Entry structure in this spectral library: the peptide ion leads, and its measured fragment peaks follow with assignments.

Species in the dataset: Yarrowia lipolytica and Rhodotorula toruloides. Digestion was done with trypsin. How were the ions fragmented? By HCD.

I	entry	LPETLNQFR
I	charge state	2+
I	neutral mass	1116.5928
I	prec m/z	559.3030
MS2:
110.070;0.274
114.789;0.031
120.080;0.333 F immonium
120.750;0.028
129.101;0.160
129.111;0.036
130.085;0.079
131.081;0.085
136.075;0.137
137.356;0.028
141.064;0.036
142.122;0.047
147.112;0.144
157.132;0.071
158.091;0.041 y1-NH3
159.076;0.070
159.091;0.091
169.132;0.041
173.128;0.156
175.118;0.181 y1
178.324;0.135
183.149;0.070 a2
185.128;0.052
199.108;0.058
199.178;0.037
200.138;0.043
201.122;0.109
207.112;0.086
209.139;0.376
211.144;0.090 b2
213.086;0.060
218.652;0.044
227.101;0.072
227.175;0.050
234.123;0.080
237.134;0.282
244.164;0.061
251.148;0.043
258.144;0.055
277.118;0.119
288.124;0.122
316.127;0.061
333.189;0.102
340.185;0.055 b3
382.190;0.051
417.717;0.048
462.265;0.046
489.299;0.061
493.757;0.177 y8-H2O++
502.761;1.000 y8++
515.288;0.246
519.265;0.142
536.766;0.296
541.280;0.054
541.784;0.059
550.291;0.202 prec-H2O++
564.285;0.061 y4
635.847;0.060
662.382;0.061
665.830;0.054
666.331;0.175
673.349;0.077
677.380;0.100 y5
682.333;0.272
714.425;0.092
715.866;0.057
718.386;0.064
720.899;0.172
724.830;0.091
730.448;0.085
762.356;0.062
778.417;0.248 y6
784.467;0.081
790.444;0.094
801.482;0.099
811.375;0.170
829.440;0.092
833.408;0.061
833.933;0.055
834.420;0.097
836.396;0.360
845.455;0.107
855.499;0.071
873.408;0.045
881.452;0.415
882.476;0.052
890.424;0.064 y7-NH3
907.463;0.263 y7
918.500;0.199
935.467;0.084
958.428;0.051
980.522;0.138
1004.518;0.121 y8
1029.561;0.059
$$$$
ID confidence: high, 98%